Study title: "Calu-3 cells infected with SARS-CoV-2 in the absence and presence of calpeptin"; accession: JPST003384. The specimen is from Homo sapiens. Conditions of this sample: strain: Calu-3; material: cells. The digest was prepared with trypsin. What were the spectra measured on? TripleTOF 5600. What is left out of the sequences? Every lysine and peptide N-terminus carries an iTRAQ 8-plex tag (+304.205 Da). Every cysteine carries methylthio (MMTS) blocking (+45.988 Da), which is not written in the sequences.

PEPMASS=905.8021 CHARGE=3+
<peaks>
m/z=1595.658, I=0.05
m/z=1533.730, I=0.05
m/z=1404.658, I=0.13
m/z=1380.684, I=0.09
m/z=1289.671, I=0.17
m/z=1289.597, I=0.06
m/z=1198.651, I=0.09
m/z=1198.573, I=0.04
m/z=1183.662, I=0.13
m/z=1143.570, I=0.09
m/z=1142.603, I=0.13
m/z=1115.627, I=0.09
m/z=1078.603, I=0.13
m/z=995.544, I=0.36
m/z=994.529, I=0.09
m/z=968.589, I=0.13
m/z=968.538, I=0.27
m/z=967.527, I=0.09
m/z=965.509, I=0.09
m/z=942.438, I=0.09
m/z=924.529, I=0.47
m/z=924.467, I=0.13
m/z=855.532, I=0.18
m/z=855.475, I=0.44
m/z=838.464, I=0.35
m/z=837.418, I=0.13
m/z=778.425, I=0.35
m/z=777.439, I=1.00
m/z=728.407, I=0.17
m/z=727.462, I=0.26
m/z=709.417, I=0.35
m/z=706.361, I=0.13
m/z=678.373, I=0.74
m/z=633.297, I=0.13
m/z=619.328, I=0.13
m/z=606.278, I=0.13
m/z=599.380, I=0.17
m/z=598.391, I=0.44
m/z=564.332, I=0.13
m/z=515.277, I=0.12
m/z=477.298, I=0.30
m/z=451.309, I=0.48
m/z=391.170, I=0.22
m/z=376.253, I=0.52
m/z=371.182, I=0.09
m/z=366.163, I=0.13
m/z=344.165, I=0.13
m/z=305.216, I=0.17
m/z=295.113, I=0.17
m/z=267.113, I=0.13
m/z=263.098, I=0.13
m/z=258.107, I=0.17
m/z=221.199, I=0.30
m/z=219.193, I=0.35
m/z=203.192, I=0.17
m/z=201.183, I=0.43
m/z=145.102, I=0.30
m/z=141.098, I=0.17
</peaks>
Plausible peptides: {"ATSNVFAM(+15.99)FDQSQIQEFK": "99%"}
Elemental formula: C107[13C]14H187N29[15N]2O37S | Mass error: +0.3 ppm | Explained intensity: 46% | Measured neutral mass: 2714.384 Da
Peaks accounted for:
598.391 → y2
855.475 → y4
968.589 → y5
1183.662 → y7
376.253 → b1
477.298 → b2
564.332 → b3
678.373 → b4
777.439 → b5
995.544 → b7
1142.603 → b8
1289.671 → b9
1404.658 → b10
709.417 → y3-H2O
838.464 → y4-NH3
1078.603 → y6-H2O
258.107 → int QE
295.113 → int M(+15.99)F